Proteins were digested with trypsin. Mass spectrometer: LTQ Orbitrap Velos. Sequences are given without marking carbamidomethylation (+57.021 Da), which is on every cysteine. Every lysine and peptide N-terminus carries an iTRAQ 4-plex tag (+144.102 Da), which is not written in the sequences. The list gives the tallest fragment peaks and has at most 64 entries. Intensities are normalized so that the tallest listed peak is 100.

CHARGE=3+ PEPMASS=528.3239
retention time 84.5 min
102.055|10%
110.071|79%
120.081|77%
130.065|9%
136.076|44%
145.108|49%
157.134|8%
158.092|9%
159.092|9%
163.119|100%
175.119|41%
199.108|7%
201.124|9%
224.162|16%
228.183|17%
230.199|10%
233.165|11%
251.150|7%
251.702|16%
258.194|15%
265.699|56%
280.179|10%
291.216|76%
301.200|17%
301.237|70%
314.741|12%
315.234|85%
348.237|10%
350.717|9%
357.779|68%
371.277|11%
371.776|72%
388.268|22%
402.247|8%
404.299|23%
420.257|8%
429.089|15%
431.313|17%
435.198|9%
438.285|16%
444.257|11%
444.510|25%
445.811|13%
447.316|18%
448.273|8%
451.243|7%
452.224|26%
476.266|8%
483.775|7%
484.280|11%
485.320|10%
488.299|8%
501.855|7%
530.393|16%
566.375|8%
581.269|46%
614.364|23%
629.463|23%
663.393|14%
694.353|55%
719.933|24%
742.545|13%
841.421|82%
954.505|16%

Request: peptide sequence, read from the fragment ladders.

Precursor neutral mass is 1581.950 Da (m/z 528.3239, charge state 3+).

y ladder as read from the C-terminus, with water plus a proton (19.018) as the base:
y1 175.119: +156.101 = R
y3 452.224: +277.105 = possibly N + Y (order not shown)
y4 581.269: +129.045 = E
y5 694.353: +113.084 = L/I
y6 841.421: +147.068 = F
y7 954.505: +113.084 = L/I
Subtract the last y ion from the whole peptide (MH+): 628.45 = residues left unassigned

b ions: N-terminus first, starting mass one proton (1.007):
b1 258.194: +257.187 = L/I with the terminal +144.10
b2 530.393: +272.199 = K(+144.10)
b3 629.463: +99.070 = V
b4 742.545: +113.082 = L/I

These steps get as far as LKVLFLE(277.105 Da)R, leaving the gaps open. Mass does not tell L from I, so L stands for either.

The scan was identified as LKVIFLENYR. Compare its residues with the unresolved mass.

The gap of 277.105 is NY, calculated 277.106.
Whole peptide: calculated 1581.949 Da, measured 1581.950.

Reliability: 0.99
Interpreted peaks: 315.234 is b3^2, 841.421 is y6, 120.081 is imm F, 371.776 is b4^2, 265.699 is b2^2, 694.353 is y5, 581.269 is y4, 136.076 is imm Y, 175.119 is y1, 452.224 is y3, 629.463 is b3, 954.505 is y7, 530.393 is b2, 258.194 is b1, 663.393 is y9^2, 742.545 is b4, 102.055 is imm E, 230.199 is a1, 158.092 is y1-NH3, 435.198 is y3-NH3, 566.375 is b7^2, 501.855 is b6^2